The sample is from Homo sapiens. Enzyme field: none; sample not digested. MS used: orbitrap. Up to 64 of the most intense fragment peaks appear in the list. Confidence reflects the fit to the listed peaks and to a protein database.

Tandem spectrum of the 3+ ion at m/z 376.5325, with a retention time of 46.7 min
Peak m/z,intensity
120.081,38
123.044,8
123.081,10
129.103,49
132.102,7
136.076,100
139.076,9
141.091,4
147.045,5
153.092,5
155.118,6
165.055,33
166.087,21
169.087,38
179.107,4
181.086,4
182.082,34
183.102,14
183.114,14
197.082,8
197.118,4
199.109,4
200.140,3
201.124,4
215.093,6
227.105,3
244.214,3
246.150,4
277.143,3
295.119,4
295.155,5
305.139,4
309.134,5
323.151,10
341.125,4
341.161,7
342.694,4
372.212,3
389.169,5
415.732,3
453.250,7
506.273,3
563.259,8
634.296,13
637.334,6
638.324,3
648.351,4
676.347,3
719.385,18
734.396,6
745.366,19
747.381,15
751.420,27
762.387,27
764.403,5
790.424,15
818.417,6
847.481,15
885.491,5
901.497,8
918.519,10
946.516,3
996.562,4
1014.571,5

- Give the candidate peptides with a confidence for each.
  KAYQDRLAY (strong, 95%)

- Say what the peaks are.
  182.08  y1
637.33  y5
200.14  b2
762.39  b6
946.52  b8
747.38  y6-H2O
183.11  b2-NH3
745.37  b6-NH3
734.40  a6
918.52  a8
563.26  internal YQDR
136.08  Y immonium

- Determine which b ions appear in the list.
  b2, b6 and b8.

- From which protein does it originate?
  Ras GTPase-activating-like protein IQGAP1 (IQGAP1, P46940), residues 793 to 801.

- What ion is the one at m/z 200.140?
  m/z 200.140 is identified as b2, representing the first 2 residues (KA), charge 1+.